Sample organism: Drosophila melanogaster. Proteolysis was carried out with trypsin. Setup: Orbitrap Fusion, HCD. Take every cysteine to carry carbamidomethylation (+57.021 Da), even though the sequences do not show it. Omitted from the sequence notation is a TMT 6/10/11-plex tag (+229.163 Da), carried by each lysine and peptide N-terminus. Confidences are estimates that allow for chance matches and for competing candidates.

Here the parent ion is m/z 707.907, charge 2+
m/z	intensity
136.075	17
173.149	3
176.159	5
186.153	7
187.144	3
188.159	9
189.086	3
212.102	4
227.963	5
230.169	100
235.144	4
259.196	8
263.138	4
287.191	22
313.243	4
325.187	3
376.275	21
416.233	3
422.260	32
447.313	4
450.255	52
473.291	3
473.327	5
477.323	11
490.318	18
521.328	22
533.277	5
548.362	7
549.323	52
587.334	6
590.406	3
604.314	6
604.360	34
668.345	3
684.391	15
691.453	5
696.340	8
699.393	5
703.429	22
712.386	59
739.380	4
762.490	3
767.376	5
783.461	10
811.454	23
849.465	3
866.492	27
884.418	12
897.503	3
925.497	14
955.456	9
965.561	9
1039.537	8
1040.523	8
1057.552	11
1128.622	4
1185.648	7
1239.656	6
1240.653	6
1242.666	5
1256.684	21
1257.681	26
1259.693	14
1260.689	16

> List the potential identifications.
GYVYVNNK
How sure: firm

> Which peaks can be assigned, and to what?
y1 (376.275), y2 (490.318), y3 (604.360), y4 (703.429), y5 (866.492), y6 (965.561), y7 (1128.622), b1 (287.191), b2 (450.255), b3 (549.323), b4 (712.386), b5 (811.454), b6 (925.497), b7 (1039.537), y2-NH3 (473.291), y3-NH3 (587.334), y5-NH3 (849.465), a1 (259.196), a2 (422.260), a3 (521.328), a4 (684.391), a5 (783.461), a6 (897.503), precursor-NH3^2 (699.393), int(YV-CO) (235.144), int(YV) (263.138), imm(Y) (136.075), tag ion (230.169)

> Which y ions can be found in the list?
y1, y2, y3, y4, y5, y6 and y7.

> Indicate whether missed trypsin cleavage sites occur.
It has none.